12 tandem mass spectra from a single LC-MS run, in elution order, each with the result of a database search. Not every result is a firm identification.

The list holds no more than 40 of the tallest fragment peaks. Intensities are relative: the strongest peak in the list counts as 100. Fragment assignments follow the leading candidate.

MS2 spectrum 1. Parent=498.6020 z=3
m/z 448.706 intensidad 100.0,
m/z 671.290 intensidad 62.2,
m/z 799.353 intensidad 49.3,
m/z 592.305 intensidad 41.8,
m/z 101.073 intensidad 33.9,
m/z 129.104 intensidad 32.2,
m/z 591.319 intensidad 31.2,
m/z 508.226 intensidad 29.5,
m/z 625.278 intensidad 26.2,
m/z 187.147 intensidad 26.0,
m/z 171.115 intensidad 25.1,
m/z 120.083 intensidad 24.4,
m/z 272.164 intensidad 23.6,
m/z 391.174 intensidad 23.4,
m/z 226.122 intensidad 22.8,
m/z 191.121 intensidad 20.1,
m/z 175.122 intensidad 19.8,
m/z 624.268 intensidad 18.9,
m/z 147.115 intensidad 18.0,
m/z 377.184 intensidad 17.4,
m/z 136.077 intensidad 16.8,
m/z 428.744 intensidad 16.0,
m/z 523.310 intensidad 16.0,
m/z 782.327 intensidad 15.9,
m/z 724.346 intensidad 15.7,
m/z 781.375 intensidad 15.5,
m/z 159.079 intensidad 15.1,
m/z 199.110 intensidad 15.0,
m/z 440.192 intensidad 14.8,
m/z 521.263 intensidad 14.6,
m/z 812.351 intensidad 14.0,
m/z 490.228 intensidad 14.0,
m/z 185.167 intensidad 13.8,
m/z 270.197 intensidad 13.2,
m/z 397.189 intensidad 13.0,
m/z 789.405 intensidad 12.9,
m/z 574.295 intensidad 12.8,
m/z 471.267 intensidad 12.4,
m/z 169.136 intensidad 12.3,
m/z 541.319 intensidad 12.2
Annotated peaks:
y1 +K: 147.115
y5: 521.263
y6 +A: 592.305
b2 +RI: 270.197
b5 +PSS: 541.319
b7 +M(+15.99)T: 789.405
y1-H2O: 129.104
y6-H2O: 574.295
b3-H2O++: 175.122
b5-H2O: 523.310
Best match: RIPSSM(+15.99)TIAN(+0.98)GTTK, likely

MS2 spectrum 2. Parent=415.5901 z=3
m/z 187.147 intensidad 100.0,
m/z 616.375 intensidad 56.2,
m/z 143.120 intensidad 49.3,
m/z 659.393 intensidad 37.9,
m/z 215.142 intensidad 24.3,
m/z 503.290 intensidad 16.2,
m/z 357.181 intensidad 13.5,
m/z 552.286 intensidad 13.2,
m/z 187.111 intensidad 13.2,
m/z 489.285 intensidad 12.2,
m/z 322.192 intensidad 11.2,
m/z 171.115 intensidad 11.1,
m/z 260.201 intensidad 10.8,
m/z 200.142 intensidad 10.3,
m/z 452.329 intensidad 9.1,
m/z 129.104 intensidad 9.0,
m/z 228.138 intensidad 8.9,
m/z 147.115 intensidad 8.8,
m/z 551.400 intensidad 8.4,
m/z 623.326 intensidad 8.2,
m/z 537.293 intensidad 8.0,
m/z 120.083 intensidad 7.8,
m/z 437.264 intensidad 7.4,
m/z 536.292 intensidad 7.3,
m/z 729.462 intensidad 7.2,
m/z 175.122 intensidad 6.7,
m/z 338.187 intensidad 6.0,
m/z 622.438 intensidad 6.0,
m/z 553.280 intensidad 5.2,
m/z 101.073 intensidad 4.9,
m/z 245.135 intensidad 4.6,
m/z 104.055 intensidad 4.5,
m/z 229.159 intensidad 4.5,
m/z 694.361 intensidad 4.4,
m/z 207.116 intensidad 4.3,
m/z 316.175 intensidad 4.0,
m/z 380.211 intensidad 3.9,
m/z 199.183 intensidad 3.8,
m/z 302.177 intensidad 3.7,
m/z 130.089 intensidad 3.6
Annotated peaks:
y1 +R: 175.122
y2 +Y: 338.187
y4 +DV: 552.286
y5 +A: 623.326
y6 +A: 694.361
b4: 452.329
b5 +V: 551.400
b6 +A: 622.438
Best match: KPLLVAADVYR, probable
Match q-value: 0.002; Residues the ladder does not order: K1-L4, D8-V9

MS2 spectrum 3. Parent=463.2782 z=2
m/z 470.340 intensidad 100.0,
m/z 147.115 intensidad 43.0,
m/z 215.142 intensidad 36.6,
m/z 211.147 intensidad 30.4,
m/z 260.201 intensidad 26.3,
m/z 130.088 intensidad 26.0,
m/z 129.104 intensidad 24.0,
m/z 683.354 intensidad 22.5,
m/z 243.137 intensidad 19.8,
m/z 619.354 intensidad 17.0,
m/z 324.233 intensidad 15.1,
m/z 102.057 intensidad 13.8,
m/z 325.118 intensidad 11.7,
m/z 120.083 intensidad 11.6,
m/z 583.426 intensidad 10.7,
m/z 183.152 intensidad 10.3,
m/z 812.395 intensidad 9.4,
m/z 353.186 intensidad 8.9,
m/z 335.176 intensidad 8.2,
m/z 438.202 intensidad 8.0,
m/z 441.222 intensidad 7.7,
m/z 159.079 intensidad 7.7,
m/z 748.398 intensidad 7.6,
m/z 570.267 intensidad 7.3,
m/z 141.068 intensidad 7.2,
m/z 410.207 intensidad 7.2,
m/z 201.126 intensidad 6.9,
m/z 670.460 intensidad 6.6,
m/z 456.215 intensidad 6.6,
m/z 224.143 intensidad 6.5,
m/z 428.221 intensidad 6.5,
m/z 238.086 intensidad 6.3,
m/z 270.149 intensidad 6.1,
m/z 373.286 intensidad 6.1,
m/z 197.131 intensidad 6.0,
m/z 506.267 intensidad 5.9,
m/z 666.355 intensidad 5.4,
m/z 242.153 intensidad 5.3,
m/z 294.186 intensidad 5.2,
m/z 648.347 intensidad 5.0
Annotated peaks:
y1 +K: 147.115
y2 +I: 260.201
y3 +L: 373.286
y4 +P: 470.340
y5 +I: 583.426
y6 +S: 670.460
b5: 456.215
b7 +PL: 666.355
y1-H2O: 129.104
y1-NH3: 130.088
b3-H2O: 238.086
b4-H2O: 325.118
b5-H2O: 438.202
b7-H2O: 648.347
a2: 159.079
a5: 428.221
internal IP-CO: 183.152
internal SI: 201.126
internal IP: 211.147
internal S(-18.01)SI: 270.149
internal IPL: 324.233
imm(E): 102.057
Best match: GES(-18.01)SIPLIK, possible or GE(-18.01)SSIPLIK, unlikely
The peaks do not settle the modification site.

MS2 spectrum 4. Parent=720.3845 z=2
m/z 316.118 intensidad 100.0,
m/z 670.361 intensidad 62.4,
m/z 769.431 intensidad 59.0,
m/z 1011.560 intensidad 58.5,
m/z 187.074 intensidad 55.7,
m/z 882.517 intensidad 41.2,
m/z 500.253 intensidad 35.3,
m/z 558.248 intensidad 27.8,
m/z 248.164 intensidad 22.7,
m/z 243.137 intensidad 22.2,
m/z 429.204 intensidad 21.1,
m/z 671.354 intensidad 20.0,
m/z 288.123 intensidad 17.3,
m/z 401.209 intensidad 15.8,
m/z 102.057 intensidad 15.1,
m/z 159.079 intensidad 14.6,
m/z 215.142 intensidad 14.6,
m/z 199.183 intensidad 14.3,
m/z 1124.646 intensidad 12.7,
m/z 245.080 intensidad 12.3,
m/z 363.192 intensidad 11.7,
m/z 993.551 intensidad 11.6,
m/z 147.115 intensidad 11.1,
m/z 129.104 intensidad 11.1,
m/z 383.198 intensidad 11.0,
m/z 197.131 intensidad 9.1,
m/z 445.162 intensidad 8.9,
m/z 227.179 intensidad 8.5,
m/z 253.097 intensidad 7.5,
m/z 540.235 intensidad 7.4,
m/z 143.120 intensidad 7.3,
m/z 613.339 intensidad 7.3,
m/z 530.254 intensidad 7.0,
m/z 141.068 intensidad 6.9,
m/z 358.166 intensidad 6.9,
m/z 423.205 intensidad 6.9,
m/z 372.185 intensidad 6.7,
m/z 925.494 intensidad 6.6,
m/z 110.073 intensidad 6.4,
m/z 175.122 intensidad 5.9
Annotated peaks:
y1 +K: 147.115
y2 +T: 248.164
y3 +D: 363.192
y4 +H: 500.253
y5 +I: 613.339
y6 +G: 670.361
y7 +V: 769.431
y8 +I: 882.517
y9 +E: 1011.560
y10 +I: 1124.646
b2 +AD: 187.074
b3 +E: 316.118
b4 +I: 429.204
b5 +E: 558.248
y1-H2O: 129.104
y9-H2O: 993.551
b5-H2O: 540.235
a2: 159.079
a3: 288.123
a4: 401.209
a5: 530.254
internal EI-CO: 215.142
internal EI: 243.137
internal DE: 245.080
internal HD: 253.097
internal DEI: 358.166
internal EIE: 372.185
internal GIHD: 423.205
imm(E): 102.057
imm(H): 110.073
Best match: ADEIEIVGIHDTK, confident
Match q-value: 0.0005; Residues the ladder does not order: A1-D2

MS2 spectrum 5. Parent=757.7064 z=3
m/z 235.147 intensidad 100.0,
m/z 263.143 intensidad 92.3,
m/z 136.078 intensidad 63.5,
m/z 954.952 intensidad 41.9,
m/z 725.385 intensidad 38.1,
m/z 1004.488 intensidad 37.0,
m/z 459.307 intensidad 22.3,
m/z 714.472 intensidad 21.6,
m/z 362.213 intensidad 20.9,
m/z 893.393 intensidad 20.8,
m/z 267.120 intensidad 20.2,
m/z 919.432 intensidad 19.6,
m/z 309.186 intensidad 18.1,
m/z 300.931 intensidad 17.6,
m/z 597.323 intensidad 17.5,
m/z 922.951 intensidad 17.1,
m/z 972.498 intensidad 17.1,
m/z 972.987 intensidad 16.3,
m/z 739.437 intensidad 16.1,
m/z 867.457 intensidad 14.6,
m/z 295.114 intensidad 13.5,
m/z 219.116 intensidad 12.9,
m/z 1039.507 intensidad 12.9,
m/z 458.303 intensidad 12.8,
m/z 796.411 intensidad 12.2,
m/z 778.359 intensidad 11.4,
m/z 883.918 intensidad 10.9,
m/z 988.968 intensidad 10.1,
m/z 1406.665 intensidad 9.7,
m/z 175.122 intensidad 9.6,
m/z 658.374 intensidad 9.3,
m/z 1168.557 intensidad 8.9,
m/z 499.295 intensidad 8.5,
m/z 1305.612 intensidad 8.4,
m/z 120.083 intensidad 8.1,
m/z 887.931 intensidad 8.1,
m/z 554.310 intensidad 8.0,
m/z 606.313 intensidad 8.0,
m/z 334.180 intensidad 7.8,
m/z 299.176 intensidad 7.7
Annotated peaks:
y1 +R: 175.122
y5: 597.323
y7 +GA: 725.385
y9 +AA: 867.457
y11 +GD: 1039.507
y12 +E: 1168.557
y13 +H: 1305.612
y14 +T: 1406.665
y17++ +NM(+15.99)V: 883.918
y18++ +A: 919.432
y19++ +A: 954.952
y20++ +V: 1004.488
b2 +VY: 263.143
b3 +V: 362.213
y19-CH4SO++: 922.951
a2: 235.147
internal AF: 219.116
internal YVA: 334.180
imm(F): 120.083
imm(Y): 136.078
Best match: VYVAANM(+15.99)VTHEGDAAGAGAFFR as its M+1 isotope, confident
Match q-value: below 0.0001; Residues the ladder does not order: V1-Y2, N6-V8, G12-D13, G16-A17, G18-F21

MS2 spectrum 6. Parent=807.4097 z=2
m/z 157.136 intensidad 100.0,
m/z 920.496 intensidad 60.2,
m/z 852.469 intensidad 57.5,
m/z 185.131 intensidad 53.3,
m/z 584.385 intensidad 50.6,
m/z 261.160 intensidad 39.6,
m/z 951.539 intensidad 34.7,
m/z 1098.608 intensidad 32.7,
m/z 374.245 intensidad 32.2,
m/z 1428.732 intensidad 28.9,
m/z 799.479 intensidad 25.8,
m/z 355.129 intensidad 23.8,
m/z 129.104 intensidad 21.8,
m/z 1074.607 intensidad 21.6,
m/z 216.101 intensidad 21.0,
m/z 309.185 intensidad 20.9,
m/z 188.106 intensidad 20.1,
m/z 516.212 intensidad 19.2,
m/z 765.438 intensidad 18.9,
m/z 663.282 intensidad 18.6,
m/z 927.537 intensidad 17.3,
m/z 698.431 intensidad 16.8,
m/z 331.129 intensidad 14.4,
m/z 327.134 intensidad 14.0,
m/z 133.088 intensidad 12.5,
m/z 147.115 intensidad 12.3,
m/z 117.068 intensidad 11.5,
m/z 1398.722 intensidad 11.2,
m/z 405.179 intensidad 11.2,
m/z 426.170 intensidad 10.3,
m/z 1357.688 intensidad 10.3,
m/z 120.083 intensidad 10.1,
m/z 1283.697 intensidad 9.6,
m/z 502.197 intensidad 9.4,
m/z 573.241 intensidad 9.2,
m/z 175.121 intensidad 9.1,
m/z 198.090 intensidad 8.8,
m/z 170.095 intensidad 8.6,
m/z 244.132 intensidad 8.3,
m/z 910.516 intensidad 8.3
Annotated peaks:
y1 +R: 175.121
y7: 765.438
y8 +S: 852.469
y9 +V: 951.539
y10 +F: 1098.608
y12 +GQ: 1283.697
y13 +D: 1398.722
b2 +(+57.02)-SA: 216.101
b3 +D: 331.129
b5 +GQ: 516.212
b6 +F: 663.282
b2-H2O: 198.090
a1: 117.068
a2: 188.106
internal VSG: 244.132
imm(F): 120.083
Best match: (+57.02)-SADGQFVSGGSILYR, likely

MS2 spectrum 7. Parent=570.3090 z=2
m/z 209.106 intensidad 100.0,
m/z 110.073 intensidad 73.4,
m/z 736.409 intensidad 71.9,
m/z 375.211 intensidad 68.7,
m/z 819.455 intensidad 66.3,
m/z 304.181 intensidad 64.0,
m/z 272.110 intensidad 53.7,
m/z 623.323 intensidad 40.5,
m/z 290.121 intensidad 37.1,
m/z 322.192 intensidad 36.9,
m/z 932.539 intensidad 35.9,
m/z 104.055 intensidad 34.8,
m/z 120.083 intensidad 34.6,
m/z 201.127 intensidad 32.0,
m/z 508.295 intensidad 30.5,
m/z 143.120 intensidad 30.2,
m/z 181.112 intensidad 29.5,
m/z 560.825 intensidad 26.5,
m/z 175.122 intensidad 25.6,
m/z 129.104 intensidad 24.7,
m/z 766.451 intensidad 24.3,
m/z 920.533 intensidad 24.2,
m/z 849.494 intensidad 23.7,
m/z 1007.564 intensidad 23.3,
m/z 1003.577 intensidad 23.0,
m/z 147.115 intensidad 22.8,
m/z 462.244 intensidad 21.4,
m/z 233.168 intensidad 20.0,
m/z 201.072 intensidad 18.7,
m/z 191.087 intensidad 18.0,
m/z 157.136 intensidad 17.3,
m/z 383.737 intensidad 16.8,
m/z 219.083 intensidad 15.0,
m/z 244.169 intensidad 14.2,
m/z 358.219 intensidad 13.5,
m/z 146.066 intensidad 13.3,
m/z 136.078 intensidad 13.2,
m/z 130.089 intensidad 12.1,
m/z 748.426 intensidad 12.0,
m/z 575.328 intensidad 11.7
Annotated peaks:
y1 +R: 175.122
y4 +VYA: 508.295
y5 +D: 623.323
y6 +I: 736.409
y7 +I: 849.494
y8 +A: 920.533
y9 +S: 1007.564
b2 +MS: 219.083
b3 +A: 290.121
b2-H2O: 201.072
b3-H2O: 272.110
a2: 191.087
imm(M): 104.055
imm(Y): 136.078
Best match: MSAIIDVYAR as its M+1 isotope, confident
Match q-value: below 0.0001; Residues the ladder does not order: V7-A9

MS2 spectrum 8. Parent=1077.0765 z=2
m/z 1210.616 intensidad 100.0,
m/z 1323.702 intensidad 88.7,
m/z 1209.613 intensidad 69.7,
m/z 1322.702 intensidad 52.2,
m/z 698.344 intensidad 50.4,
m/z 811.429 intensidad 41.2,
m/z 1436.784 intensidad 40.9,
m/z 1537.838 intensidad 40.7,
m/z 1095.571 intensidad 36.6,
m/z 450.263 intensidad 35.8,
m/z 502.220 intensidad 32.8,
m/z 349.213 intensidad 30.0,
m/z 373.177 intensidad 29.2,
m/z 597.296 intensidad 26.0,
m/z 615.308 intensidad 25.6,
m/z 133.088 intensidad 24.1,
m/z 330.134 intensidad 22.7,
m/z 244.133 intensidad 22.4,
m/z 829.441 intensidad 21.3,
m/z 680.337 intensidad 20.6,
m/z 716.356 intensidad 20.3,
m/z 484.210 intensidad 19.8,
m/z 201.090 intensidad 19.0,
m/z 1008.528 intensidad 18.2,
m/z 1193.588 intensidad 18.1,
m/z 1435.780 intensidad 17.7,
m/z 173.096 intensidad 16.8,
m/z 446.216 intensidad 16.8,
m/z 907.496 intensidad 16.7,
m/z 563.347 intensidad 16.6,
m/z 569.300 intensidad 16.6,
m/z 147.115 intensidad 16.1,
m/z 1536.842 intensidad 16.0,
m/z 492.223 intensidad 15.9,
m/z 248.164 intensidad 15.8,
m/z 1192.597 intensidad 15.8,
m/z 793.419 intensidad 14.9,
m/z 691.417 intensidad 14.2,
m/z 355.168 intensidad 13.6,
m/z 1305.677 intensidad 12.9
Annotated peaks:
y1 +K: 147.115
y2 +T: 248.164
y3 +T: 349.213
y4 +T: 450.263
y5 +L: 563.347
y8 +TDQ: 907.496
y9 +T: 1008.528
y10 +S: 1095.571
y11 +N: 1209.613
y12 +L: 1322.702
y13 +L: 1435.780
y14 +T: 1536.842
b2 +TA: 173.096
b3 +A: 244.133
b4 +E: 373.177
b5 +E: 502.220
b6 +L: 615.308
b7 +T: 716.356
b8 +L: 829.441
y11-NH3: 1192.597
y12-NH3: 1305.677
b4-H2O: 355.168
b5-H2O: 484.210
b6-H2O: 597.296
b7-H2O: 698.344
b8-H2O: 811.429
internal AE: 201.090
internal AEE: 330.134
y11 13C: 1210.616
y12 13C: 1323.702
y13 13C: 1436.784
y14 13C: 1537.838
Best match: TAAEELTLLNSTTDQLTTTK as its M+2 isotope, confident
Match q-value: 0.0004; Residues the ladder does not order: T1-A2, T13-Q15

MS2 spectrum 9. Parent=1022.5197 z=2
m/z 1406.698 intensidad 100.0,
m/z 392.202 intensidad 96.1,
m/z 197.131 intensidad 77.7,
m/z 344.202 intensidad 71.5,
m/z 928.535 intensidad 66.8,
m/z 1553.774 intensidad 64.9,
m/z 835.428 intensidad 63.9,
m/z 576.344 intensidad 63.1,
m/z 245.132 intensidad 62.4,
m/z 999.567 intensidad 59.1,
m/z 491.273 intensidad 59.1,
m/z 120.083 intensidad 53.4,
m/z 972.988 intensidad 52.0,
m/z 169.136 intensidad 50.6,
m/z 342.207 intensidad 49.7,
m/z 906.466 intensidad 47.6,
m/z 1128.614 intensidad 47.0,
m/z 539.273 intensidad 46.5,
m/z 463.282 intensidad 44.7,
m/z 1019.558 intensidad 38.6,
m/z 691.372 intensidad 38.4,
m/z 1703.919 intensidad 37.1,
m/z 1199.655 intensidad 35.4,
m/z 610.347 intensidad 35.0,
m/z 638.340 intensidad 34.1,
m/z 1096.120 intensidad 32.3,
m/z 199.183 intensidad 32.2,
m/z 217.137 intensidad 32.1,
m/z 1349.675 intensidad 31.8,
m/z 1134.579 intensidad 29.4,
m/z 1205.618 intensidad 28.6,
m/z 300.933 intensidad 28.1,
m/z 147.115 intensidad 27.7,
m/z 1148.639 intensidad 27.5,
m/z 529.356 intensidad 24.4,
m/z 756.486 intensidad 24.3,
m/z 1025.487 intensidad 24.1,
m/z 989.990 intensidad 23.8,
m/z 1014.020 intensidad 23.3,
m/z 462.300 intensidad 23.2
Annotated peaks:
y1 +K: 147.115
y4 +TTI: 462.300
y5 +N: 576.344
y6 +N(+0.98): 691.372
y8 +GS: 835.428
y9 +A: 906.466
y10 +L: 1019.558
y11 +D: 1134.579
y12 +A: 1205.618
y14 +GS: 1349.675
y15 +G: 1406.698
y16 +F: 1553.774
y19++ +PFF: 972.988
b2 +VP: 197.131
b3 +F: 344.202
b4 +F: 491.273
b5 +F: 638.340
b10: 1025.487
a2: 169.136
a5: 610.347
internal PF-CO: 217.137
internal PF: 245.132
internal PFF: 392.202
internal PFFF: 539.273
imm(F): 120.083
Best match: VPFFFGGSADLAGSN(+0.98)NTTIK, probable or VPFFFGGSADLAGSNN(+0.98)TTIK, unlikely
The peaks do not settle the modification site.
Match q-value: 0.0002; Residues the ladder does not order: G7-S8, G13-S14, T17-I19

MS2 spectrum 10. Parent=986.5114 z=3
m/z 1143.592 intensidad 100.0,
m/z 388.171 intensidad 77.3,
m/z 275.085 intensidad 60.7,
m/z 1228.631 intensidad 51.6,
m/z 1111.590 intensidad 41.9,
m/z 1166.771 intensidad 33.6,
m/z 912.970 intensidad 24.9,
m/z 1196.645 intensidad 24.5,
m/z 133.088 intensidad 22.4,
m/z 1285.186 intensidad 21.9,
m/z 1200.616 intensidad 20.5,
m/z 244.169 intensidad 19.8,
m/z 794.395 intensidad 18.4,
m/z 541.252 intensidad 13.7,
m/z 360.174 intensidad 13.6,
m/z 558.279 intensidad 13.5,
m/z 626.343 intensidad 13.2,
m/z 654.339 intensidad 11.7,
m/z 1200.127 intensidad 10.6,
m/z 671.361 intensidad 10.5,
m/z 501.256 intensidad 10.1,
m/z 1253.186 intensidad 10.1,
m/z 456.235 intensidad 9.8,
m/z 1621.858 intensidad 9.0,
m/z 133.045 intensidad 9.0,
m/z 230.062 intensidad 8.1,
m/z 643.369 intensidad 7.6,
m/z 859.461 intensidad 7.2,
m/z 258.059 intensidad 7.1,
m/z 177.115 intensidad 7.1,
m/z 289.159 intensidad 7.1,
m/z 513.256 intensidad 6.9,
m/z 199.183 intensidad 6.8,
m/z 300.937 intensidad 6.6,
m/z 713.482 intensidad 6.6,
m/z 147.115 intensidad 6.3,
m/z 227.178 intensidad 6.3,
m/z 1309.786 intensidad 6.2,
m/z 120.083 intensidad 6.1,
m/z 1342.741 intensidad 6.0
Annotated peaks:
y10: 1200.616
y20++: 1143.592
y21++ +L: 1200.127
y22++ +G: 1228.631
y23++ +L: 1285.186
b2 +C(+57.02)N: 275.085
b3 +L: 388.171
b4 +L: 501.256
b5 +G: 558.279
b6 +L: 671.361
y20-CH4SO++: 1111.590
y22-CH4SO++: 1196.645
y23-CH4SO++: 1253.186
b2-NH3: 258.059
b5-NH3: 541.252
b6-NH3: 654.339
a1: 133.045
a3: 360.174
a6: 643.369
internal LL-CO: 199.183
internal LL: 227.178
Best match: C(+57.02)NLLGLPVITATQM(+15.99)LDSMQNNPRPTR as its M+1 isotope, possible or C(+57.02)NLLGLPVITATQMLDSM(+15.99)QNNPRPTR as its M+1 isotope, unlikely
The peaks do not settle the modification site.

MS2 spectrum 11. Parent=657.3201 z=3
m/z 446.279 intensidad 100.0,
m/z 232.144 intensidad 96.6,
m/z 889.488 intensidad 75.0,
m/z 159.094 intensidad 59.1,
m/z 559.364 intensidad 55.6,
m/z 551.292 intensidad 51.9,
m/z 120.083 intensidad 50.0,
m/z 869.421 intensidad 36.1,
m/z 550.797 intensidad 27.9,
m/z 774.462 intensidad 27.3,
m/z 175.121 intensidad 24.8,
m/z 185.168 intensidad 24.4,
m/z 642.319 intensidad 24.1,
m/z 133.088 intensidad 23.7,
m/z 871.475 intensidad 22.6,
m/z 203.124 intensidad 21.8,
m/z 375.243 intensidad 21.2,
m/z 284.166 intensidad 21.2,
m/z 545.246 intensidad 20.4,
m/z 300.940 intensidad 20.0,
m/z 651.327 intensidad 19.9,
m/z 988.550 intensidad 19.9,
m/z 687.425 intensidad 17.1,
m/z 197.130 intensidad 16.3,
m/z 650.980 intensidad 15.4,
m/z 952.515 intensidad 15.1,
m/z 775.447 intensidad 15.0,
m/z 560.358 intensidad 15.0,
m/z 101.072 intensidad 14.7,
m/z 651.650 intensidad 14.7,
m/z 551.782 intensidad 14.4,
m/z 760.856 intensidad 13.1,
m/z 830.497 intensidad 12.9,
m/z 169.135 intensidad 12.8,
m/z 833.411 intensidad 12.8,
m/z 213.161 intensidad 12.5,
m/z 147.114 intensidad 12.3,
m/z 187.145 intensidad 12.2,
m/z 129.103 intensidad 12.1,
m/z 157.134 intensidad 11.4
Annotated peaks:
y1 +R: 175.121
y3 +SI: 375.243
y4 +A: 446.279
y5 +I: 559.364
y6 +Q: 687.425
y7 +S: 774.462
y8 +D: 889.488
y9 +V: 988.550
y8-H2O: 871.475
parent-H2O+++: 650.980
imm(Q): 101.072
imm(F): 120.083
imm(W): 159.094
Best match: GDWTMENFVDSQIASIR as its M+1 isotope, probable
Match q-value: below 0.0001; Residues the ladder does not order: G1-F8, S15-I16

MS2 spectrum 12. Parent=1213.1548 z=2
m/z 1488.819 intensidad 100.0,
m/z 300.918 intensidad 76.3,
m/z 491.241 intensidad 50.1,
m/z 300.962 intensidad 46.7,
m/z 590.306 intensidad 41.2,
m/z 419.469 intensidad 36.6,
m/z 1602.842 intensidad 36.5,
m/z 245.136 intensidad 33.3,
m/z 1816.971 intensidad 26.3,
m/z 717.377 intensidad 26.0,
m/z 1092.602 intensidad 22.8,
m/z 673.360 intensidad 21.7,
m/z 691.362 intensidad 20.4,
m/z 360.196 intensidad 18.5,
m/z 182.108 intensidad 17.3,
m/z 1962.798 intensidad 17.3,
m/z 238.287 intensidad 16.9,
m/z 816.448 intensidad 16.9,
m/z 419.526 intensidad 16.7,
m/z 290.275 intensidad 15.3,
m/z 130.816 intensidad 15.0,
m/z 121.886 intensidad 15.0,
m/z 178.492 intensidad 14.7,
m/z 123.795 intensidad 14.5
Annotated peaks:
y6: 717.377
y7 +V: 816.448
y9 +YI: 1092.602
y13: 1488.819
y14 +N: 1602.842
y16 +TL: 1816.971
b2 +MI: 245.136
b4-H2O: 491.241
b5-H2O: 590.306
b6-H2O: 691.362
internal PAIDYI: 673.360
Best match: MIYTVTLNPAIDYIVEVNDLK as its M+1 isotope, probable
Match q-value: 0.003; Residues the ladder does not order: M1-I2, Y3-V5, T6-L7, P9-D12, Y13-I14, E16-K21

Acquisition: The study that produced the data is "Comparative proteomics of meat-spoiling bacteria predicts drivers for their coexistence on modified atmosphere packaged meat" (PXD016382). Recorded for this sample: material: bacterial cells; medium: meat simulation medium; time: exponential growth phase. The peptides come from proteins digested with trypsin. Note that the data were acquired on Q Exactive HF-X with HCD fragmentation.